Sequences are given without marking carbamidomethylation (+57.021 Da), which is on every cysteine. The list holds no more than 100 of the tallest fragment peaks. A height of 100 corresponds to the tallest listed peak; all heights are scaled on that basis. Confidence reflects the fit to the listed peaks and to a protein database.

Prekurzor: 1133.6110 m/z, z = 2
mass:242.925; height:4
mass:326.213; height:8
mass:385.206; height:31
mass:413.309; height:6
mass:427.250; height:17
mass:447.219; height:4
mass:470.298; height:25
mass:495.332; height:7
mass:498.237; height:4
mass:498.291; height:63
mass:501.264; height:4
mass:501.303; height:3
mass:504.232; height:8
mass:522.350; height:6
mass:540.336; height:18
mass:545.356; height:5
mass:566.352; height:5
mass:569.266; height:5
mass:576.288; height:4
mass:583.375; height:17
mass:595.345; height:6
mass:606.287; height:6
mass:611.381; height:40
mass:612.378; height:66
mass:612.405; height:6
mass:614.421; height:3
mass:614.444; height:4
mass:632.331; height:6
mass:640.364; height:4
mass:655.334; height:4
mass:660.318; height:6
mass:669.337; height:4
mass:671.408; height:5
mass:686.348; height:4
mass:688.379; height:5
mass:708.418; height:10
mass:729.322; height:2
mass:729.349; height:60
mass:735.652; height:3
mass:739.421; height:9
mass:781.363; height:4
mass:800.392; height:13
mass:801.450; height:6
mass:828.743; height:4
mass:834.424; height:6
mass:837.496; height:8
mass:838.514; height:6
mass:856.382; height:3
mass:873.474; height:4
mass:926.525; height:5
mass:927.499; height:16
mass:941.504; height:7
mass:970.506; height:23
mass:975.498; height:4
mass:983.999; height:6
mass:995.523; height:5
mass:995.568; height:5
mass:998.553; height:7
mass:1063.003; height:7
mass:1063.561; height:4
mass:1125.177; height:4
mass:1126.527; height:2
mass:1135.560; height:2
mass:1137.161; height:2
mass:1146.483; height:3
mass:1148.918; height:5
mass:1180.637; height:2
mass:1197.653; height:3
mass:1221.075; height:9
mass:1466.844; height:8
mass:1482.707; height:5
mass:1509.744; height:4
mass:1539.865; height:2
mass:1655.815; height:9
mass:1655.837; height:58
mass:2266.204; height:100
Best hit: AAELLLPAGPTYVGLAPGAGGQDK (probable, 90%)
Modified residues: none | Elemental formula: C102H164N26O32 | Theoretical neutral mass: 2265.2005 Da | Explained intensity: 53% | Species: Caulobacter vibrioides | Observed mass: 2265.207 Da | Order taken from the database: A1-L4, A8-Y12, G14-L15, P17-A19, G21-K24
Matched peaks:
- b4, 385.206
- y4, 447.219
- a5, 470.298
- b5, 498.291
- y5, 504.232
- b6, 611.381
- b7, 708.418
- y8, 729.349
- y9, 800.392
- y20 2+, 941.504
- y11, 970.506
- b12, 1197.653
- b15, 1466.844
- y18, 1655.837
- prec, 2266.204

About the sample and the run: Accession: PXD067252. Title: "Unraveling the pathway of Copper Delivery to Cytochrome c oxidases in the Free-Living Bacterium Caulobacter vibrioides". The sample was taken from Caulobacter vibrioides NA1000. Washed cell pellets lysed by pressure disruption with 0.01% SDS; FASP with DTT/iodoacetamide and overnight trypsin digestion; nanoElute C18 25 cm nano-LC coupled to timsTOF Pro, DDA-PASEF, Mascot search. The sample: strain: NA1000; material: whole cells. Cleaved with trypsin. Measured on timsTOF Pro.